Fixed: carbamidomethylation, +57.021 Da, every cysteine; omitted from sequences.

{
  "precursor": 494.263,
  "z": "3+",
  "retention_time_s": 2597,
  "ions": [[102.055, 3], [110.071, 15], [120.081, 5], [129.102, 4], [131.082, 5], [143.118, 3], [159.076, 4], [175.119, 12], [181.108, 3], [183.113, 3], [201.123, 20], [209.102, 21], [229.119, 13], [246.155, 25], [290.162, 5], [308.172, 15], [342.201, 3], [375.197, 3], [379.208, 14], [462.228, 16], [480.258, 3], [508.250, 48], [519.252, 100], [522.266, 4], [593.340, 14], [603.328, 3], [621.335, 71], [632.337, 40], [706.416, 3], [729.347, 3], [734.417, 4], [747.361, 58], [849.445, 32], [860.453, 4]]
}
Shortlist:
- HAVAELLDLGSEAR [99%]
PTMs: none
Molecular formula: C63H105N19O22
Monoisotopic mass: 1479.7682 Da
Explained intensity: 95%
Cleavages seen: 12 of 13
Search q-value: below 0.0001
Source protein: Arylmalonate decarboxylase (RAM_40460, A0A9R0UD37)
Position in protein: 47-60
Taxon: Amycolatopsis mediterranei
Precursor neutral mass: 1479.767 Da
Marked peaks:
519.252 y5
621.335 b6
747.361 y7
508.250 b5
632.337 y6
849.445 b8
246.155 y2
209.102 b2
201.123 int. LD-28
462.228 y4
308.172 b3
110.071 H immonium
593.340 a6
379.208 b4
229.119 int. LD
175.119 y1
290.162 b3-18
860.453 y8
734.417 b7
603.328 b6-18
480.258 a5
375.197 y3
729.347 y7-18
342.201 int. LLD
181.108 a2
102.055 E immonium

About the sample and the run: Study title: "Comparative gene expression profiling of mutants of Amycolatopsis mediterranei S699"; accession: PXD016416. Organism of origin: Amycolatopsis mediterranei S699. Sample details: material: cells. Enzyme: trypsin. MS/MS acquired on Q Exactive.